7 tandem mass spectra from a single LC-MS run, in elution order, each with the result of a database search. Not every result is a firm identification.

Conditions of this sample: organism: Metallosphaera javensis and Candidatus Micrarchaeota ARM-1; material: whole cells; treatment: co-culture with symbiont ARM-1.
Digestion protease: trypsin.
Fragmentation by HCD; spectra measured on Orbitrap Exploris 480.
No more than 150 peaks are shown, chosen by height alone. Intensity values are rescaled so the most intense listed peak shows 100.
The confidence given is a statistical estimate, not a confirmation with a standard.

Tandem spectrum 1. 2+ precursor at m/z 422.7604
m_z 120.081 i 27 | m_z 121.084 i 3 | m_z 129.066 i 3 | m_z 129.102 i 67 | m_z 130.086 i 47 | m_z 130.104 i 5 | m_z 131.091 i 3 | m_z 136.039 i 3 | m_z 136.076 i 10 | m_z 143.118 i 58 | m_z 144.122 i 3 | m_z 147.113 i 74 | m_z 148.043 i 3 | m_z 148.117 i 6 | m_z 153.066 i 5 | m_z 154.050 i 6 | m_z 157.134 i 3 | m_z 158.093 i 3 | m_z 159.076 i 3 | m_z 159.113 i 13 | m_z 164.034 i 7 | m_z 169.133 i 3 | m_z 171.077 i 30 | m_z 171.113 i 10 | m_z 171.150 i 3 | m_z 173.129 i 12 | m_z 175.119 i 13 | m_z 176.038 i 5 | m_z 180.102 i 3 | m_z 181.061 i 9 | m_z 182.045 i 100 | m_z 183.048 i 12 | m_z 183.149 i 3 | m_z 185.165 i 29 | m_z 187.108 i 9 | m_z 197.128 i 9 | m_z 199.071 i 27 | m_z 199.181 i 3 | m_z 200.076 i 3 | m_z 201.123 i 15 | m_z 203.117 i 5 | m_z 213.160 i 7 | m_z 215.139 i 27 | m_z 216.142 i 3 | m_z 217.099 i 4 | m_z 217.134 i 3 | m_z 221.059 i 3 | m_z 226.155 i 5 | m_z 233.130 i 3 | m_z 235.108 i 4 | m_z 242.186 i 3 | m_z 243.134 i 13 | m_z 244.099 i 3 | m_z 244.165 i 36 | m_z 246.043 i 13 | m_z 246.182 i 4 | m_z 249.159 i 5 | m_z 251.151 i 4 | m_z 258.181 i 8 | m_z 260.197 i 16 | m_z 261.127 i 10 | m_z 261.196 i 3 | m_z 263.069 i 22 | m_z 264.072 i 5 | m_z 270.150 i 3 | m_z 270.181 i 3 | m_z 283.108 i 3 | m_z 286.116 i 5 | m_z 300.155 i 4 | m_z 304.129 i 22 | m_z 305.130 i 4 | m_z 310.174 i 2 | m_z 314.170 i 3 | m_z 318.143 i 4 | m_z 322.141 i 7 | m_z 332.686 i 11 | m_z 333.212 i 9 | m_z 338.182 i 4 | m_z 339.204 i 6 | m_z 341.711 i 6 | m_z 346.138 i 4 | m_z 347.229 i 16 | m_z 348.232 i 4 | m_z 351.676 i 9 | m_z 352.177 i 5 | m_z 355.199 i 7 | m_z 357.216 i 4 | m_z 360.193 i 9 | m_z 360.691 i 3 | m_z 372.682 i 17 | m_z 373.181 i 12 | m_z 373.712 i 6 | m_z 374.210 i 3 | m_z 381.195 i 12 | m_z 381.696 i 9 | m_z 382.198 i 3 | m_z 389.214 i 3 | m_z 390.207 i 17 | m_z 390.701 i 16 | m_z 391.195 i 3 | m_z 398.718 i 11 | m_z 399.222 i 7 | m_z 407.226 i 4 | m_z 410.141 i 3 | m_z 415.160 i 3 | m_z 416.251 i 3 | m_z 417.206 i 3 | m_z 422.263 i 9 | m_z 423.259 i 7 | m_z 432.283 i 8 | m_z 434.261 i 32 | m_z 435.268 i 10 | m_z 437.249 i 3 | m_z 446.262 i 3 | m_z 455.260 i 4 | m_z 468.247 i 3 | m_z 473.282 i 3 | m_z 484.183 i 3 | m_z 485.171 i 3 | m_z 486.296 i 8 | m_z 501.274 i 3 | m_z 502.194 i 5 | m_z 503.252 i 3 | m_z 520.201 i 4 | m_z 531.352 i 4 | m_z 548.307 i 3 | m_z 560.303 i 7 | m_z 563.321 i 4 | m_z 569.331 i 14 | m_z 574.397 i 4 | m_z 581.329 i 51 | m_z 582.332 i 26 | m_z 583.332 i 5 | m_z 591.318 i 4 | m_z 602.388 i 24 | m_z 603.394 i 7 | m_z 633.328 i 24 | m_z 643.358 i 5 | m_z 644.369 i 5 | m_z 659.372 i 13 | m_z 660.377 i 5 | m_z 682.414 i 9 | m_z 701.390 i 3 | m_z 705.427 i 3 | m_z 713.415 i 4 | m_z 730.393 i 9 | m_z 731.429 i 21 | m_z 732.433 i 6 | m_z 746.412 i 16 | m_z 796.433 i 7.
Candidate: IEAVVSVK (0.98)
PTMs: none | Theoretical neutral mass: 843.5066 Da | Explained intensity: 28% | Observed mass: 843.506 Da
Matched peaks: 147.113 is y1 +K; 246.182 is y2 +V; 333.212 is y3 +S; 432.283 is y4 +V; 531.352 is y5 +V; 602.388 is y6 +A; 731.429 is y7 +E; 243.134 is b2 +IE; 314.170 is b3 +A; 129.102 is y1-H2O; 130.086 is y1-NH3; 713.415 is y7-H2O; 357.216 is y7-H2O^2+; 581.329 is b6-H2O; 215.139 is a2; 270.181 is internal AVV; 300.155 is internal EAV; 399.222 is internal EAVV; 130.104 is y1-H2O isotope; 131.091 is y1-NH3 isotope; 148.117 is y1 isotope; 216.142 is a2 isotope; 582.332 is b6-H2O isotope; 583.332 is b6-H2O 2nd isotope; 603.394 is y6 isotope; 732.433 is y7 isotope

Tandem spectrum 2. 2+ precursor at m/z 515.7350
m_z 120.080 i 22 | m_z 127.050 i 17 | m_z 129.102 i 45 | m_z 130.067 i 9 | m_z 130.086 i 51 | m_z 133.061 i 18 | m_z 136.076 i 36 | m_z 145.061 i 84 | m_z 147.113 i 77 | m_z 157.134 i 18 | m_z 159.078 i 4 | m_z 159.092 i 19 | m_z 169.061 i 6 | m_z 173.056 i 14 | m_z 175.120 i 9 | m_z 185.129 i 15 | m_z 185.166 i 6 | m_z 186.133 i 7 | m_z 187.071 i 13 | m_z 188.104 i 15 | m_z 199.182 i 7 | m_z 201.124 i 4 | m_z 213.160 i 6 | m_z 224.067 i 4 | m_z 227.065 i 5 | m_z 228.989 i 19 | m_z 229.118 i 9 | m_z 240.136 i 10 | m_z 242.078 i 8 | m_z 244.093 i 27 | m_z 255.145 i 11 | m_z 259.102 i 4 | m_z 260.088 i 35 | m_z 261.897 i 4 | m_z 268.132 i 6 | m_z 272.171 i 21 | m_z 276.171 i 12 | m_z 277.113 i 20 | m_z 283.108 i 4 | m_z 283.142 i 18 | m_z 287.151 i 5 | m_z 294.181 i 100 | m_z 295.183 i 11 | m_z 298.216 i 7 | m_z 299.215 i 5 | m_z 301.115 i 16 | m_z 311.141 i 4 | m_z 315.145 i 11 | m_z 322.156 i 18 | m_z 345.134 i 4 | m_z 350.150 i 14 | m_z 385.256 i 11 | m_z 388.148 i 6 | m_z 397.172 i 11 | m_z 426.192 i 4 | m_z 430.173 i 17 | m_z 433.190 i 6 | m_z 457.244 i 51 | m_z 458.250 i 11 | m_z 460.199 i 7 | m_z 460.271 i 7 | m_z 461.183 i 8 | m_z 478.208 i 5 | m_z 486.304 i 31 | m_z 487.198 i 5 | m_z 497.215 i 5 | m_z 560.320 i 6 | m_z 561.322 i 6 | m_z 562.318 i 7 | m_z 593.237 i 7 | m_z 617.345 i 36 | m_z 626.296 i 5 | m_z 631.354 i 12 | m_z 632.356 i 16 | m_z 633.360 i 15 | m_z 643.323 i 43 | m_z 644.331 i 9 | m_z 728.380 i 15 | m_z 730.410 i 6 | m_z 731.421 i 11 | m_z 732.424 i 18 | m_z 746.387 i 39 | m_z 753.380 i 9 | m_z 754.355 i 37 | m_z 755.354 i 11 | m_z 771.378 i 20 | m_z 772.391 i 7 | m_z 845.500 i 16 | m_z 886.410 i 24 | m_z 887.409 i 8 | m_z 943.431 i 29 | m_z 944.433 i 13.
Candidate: none found
Observed mass: 1029.455 Da

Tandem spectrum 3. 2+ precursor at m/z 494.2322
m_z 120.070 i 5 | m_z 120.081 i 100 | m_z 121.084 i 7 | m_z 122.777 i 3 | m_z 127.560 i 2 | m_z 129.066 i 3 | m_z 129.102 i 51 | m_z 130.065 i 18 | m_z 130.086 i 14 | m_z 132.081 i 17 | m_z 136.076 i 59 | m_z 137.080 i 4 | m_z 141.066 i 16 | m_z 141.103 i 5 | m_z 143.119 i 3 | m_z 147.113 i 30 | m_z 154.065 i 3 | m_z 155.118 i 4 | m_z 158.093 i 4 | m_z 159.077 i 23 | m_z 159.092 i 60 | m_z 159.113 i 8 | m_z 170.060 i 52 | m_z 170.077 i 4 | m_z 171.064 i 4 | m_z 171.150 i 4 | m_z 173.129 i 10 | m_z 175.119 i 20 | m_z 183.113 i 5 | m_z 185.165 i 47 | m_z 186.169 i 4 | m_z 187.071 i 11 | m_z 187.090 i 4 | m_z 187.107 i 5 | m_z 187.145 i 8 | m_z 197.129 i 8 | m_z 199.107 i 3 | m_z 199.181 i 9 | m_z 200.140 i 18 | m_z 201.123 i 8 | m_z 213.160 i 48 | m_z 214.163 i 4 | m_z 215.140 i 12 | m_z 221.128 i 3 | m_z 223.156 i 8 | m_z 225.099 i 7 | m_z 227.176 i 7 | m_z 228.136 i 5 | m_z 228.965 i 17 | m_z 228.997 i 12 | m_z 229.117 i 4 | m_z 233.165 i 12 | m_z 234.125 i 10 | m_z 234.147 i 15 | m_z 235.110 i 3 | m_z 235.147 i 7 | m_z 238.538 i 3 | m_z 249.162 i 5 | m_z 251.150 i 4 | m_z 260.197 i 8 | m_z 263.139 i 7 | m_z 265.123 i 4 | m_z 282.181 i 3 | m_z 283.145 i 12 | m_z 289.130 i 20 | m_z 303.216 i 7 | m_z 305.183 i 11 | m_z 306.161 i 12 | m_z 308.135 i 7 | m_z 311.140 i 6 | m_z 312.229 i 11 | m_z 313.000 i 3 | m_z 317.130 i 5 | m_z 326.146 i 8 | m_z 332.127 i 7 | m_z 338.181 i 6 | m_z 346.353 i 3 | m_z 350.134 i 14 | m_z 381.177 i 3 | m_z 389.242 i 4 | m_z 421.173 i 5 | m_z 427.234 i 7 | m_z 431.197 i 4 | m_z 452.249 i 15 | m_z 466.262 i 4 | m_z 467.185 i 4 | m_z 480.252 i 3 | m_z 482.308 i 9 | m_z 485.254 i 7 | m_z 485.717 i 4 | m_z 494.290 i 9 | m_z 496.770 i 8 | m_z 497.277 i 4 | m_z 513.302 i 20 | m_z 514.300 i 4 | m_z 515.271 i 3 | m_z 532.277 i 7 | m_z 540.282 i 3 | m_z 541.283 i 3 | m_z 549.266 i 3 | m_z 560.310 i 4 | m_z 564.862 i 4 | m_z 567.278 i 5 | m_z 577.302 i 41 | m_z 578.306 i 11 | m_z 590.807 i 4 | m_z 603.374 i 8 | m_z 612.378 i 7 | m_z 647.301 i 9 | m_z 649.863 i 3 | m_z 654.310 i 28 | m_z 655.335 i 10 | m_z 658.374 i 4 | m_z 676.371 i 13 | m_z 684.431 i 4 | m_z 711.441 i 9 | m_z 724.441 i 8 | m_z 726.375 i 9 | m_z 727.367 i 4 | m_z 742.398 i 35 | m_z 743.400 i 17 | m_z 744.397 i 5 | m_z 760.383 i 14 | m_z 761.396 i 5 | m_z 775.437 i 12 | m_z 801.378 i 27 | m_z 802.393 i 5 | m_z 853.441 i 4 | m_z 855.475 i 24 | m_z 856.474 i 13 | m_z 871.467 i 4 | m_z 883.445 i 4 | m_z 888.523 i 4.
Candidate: WFSDFASK (0.99)
PTMs: none | Theoretical neutral mass: 986.4498 Da | Explained intensity: 27% | Observed mass: 986.450 Da
Matched peaks: 147.113 is y1 +K; 234.147 is y2 +S; 305.183 is y3 +A; 452.249 is y4 +F; 567.278 is y5 +D; 654.310 is y6 +S; 801.378 is y7 +F; 129.102 is y1-H2O; 130.086 is y1-NH3; 549.266 is y5-H2O; 306.161 is a2; 485.717 is parent-NH3^2+; 332.127 is internal FSD-H2O; 350.134 is internal FSD; 421.173 is internal SDFA; 120.081 is imm. F; 159.092 is imm. W; 121.084 is imm. F isotope

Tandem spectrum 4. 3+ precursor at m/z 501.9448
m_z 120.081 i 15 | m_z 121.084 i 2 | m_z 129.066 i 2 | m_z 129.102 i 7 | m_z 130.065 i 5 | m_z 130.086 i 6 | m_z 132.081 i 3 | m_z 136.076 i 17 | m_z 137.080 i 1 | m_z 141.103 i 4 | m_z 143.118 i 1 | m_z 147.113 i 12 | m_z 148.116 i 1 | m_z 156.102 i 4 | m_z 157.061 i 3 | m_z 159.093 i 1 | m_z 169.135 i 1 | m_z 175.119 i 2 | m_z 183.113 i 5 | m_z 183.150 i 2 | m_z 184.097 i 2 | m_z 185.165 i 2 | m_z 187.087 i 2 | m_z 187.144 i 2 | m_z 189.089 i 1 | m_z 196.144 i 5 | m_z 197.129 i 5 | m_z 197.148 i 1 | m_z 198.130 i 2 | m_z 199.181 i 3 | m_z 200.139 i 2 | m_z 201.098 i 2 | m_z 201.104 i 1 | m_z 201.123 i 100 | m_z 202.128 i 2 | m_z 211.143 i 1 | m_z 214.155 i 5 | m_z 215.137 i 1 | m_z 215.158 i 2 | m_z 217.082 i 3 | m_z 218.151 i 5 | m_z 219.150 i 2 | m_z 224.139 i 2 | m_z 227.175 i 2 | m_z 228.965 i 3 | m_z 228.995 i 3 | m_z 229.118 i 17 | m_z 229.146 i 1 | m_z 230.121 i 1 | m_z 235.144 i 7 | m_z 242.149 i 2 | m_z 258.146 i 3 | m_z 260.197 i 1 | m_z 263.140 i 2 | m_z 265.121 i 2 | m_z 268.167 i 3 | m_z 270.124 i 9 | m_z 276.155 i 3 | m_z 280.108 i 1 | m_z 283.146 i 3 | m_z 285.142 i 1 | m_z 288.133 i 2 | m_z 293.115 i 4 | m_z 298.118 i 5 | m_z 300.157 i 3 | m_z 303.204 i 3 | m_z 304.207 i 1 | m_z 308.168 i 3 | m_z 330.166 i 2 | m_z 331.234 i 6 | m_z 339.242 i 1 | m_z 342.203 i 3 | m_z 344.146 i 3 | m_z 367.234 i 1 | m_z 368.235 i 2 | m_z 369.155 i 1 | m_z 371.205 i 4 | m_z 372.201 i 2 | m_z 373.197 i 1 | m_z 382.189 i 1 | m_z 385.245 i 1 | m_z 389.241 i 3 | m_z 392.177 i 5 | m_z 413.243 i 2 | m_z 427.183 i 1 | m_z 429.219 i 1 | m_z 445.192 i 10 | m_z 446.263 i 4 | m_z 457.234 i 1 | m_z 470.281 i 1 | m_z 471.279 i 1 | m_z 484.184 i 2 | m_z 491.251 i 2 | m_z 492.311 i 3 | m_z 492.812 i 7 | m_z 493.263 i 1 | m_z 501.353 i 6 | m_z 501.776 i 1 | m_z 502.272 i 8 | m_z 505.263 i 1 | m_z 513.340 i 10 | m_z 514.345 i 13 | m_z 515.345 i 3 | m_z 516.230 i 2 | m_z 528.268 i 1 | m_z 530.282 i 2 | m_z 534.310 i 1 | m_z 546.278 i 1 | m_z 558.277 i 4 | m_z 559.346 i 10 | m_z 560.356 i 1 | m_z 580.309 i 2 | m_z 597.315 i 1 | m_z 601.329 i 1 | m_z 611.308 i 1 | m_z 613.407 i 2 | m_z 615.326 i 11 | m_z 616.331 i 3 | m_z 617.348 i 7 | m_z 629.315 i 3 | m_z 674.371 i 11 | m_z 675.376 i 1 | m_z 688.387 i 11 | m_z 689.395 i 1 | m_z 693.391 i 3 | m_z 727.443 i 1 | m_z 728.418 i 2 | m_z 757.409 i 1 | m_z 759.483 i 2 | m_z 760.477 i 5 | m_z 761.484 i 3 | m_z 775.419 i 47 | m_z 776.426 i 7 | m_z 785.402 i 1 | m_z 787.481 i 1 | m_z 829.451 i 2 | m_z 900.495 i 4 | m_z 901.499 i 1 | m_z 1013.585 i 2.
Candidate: VYEVIATLPFHSK (0.98)
PTMs: none | Theoretical neutral mass: 1502.8133 Da | Explained intensity: 18% | Observed mass: 1502.813 Da
Matched peaks: 147.113 is y1 +K; 371.205 is y3 +HS; 615.326 is y5 +PF; 308.168 is y5^2+; 728.418 is y6 +L; 829.451 is y7 +T; 900.495 is y8 +A; 1013.585 is y9 +I; 263.140 is b2 +VY; 392.177 is b3 +E; 491.251 is b4 +V; 129.102 is y1-H2O; 130.086 is y1-NH3; 597.315 is y5-H2O; 235.144 is a2; 120.081 is imm. F; 136.076 is imm. Y; 121.084 is imm. F isotope; 137.080 is imm. Y isotope; 148.116 is y1 isotope; 616.331 is y5 isotope; 901.499 is y8 isotope

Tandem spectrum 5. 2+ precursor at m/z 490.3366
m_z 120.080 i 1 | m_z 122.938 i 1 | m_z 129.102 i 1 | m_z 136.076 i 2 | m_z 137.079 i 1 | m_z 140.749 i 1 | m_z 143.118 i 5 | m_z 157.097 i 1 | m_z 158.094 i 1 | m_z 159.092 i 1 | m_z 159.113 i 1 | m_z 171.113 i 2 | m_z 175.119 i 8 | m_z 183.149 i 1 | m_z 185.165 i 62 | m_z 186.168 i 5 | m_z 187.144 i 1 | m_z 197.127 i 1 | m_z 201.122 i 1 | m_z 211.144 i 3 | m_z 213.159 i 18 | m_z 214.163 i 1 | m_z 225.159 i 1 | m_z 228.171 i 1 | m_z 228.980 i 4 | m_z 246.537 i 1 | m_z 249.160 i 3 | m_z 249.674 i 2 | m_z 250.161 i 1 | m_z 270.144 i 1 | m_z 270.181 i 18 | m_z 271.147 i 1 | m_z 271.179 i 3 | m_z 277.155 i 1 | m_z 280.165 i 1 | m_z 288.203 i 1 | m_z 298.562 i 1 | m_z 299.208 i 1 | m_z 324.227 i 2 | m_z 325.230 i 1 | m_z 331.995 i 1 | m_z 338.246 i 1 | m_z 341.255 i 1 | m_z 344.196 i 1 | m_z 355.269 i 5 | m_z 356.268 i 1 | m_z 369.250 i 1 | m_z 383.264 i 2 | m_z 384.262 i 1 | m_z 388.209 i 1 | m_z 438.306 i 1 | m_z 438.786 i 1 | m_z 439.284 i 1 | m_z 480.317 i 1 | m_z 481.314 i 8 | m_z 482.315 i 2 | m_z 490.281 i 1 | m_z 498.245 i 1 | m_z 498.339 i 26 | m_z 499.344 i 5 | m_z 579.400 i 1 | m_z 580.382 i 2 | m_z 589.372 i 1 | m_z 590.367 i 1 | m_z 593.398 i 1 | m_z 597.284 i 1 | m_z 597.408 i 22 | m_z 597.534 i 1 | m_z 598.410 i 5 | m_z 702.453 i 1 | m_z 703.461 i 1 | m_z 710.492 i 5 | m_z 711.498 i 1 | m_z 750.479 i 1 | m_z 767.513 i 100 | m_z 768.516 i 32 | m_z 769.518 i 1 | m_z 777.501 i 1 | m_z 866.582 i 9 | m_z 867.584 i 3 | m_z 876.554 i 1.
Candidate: LVGIVPLLR (0.98)
PTMs: none | Theoretical neutral mass: 978.6590 Da | Explained intensity: 90% | Observed mass: 978.659 Da
Matched peaks: 175.119 is y1 +R; 288.203 is y2 +L; 498.339 is y4 +PL; 249.674 is y4^2+; 597.408 is y5 +V; 299.208 is y5^2+; 710.492 is y6 +I; 767.513 is y7 +G; 384.262 is y7^2+; 866.582 is y8 +V; 213.159 is b2 +LV; 270.181 is b3 +G; 383.264 is b4 +I; 158.094 is y1-NH3; 271.179 is y2-NH3; 481.314 is y4-NH3; 580.382 is y5-NH3; 185.165 is a2; 355.269 is a4; 129.102 is internal VG-CO; 143.118 is internal GI-CO; 157.097 is internal VG; 171.113 is internal GI; 183.149 is internal PL-CO; 197.127 is internal VP; 211.144 is internal PL; 324.227 is internal PLL; 369.250 is internal VGIV; 186.168 is a2 isotope; 214.163 is b2 isotope; 325.230 is internal PLL isotope; 482.315 is y4-NH3 isotope; 499.344 is y4 isotope; 598.410 is y5 isotope; 711.498 is y6 isotope; 768.516 is y7 isotope; 769.518 is y7 2nd isotope; 867.584 is y8 isotope

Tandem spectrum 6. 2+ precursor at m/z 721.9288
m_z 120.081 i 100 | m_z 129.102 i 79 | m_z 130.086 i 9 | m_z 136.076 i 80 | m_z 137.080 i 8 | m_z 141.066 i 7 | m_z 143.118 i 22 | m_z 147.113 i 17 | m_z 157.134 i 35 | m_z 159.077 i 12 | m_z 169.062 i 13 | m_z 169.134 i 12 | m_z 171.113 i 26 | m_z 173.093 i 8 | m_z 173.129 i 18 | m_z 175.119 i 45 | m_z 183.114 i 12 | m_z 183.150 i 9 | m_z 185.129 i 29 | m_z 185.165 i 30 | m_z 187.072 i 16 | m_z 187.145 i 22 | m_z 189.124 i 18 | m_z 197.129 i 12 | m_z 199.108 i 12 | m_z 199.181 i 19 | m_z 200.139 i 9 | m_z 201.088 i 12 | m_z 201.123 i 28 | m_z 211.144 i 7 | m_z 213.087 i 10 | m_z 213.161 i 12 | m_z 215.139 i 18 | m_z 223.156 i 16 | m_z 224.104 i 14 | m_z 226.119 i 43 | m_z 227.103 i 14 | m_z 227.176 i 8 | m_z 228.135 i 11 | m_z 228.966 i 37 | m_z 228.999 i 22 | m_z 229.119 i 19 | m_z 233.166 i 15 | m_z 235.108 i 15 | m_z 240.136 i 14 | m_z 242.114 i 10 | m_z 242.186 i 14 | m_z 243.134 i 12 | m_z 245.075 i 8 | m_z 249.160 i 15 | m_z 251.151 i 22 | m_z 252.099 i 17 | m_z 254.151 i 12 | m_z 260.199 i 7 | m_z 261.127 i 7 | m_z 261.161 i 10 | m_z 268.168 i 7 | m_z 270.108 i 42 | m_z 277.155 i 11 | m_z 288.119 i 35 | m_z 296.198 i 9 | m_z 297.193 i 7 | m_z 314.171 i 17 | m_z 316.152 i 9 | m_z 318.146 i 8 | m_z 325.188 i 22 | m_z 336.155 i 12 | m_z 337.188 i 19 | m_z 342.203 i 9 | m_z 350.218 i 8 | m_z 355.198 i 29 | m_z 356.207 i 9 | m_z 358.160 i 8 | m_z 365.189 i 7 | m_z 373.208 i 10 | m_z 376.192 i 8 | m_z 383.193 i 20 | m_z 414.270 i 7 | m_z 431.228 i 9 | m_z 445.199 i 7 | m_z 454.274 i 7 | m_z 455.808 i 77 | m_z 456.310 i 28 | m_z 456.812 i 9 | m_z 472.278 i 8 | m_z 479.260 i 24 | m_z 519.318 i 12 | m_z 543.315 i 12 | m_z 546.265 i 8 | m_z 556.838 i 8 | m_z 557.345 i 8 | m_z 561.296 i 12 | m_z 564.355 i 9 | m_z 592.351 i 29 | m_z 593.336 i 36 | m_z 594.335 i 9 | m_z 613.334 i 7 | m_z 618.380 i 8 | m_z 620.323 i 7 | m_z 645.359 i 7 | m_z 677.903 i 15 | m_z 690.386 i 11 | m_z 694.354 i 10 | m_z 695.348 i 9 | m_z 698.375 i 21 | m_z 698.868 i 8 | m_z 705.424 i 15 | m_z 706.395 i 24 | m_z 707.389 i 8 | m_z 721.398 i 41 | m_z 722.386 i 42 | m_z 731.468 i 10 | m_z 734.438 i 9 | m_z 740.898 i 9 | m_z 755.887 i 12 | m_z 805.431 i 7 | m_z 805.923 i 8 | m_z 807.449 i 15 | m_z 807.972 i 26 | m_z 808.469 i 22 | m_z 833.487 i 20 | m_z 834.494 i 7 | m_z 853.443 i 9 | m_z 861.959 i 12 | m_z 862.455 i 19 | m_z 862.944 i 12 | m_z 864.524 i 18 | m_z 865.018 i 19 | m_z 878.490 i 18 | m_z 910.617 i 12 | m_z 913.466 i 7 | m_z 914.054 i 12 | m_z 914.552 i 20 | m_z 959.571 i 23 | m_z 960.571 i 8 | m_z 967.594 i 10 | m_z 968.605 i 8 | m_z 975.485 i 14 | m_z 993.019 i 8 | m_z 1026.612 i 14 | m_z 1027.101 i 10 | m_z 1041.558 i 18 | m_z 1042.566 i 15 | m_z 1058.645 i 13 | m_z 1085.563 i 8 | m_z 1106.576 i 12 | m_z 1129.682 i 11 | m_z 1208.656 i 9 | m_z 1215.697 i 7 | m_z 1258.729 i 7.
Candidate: not identified
Observed mass: 1441.843 Da

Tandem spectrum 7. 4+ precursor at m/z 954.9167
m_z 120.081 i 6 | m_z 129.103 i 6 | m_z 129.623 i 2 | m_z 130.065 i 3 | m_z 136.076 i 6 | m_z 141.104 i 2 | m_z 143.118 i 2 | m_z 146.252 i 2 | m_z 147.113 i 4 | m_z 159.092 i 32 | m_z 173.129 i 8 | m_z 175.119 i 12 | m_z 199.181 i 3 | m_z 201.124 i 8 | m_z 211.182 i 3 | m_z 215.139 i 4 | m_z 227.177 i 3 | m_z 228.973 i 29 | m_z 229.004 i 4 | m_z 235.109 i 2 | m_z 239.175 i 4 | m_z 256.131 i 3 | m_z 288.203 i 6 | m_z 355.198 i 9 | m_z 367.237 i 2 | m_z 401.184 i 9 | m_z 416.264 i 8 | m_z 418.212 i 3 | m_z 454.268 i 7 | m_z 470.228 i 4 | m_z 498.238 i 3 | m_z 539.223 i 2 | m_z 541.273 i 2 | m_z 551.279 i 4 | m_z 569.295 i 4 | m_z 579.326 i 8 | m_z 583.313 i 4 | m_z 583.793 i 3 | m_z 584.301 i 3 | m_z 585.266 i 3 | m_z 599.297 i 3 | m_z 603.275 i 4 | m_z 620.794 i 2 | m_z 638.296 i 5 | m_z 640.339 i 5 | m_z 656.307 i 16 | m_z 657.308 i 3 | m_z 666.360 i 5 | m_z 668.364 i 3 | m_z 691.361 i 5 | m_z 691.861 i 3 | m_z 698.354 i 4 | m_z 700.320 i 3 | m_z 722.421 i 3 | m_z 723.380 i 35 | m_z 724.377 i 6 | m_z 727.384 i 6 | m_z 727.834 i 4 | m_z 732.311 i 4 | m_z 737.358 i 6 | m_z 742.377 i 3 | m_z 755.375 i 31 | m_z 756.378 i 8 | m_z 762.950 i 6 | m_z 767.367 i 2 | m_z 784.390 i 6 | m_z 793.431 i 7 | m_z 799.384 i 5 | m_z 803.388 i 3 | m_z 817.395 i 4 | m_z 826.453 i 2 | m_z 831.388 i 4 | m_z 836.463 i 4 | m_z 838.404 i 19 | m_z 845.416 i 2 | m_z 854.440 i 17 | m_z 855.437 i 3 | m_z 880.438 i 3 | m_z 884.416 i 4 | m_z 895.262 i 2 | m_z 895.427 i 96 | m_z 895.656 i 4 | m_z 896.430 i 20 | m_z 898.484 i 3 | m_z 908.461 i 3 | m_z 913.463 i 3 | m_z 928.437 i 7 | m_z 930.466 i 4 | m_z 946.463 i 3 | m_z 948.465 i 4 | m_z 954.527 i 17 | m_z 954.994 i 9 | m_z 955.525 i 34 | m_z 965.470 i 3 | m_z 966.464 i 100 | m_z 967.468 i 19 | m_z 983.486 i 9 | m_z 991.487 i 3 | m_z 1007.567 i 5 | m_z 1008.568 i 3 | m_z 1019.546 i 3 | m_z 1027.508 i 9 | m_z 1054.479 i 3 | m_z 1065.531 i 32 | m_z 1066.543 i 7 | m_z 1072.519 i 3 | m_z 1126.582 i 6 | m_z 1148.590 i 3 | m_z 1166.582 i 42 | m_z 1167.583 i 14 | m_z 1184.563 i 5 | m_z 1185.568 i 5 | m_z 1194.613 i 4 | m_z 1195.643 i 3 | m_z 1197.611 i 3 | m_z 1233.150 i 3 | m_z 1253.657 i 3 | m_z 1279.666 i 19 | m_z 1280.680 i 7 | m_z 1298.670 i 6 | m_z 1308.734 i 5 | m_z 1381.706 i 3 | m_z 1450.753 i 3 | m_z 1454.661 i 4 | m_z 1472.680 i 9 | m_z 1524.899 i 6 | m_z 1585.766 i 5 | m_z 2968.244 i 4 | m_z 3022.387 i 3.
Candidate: not identified
Observed mass: 3815.638 Da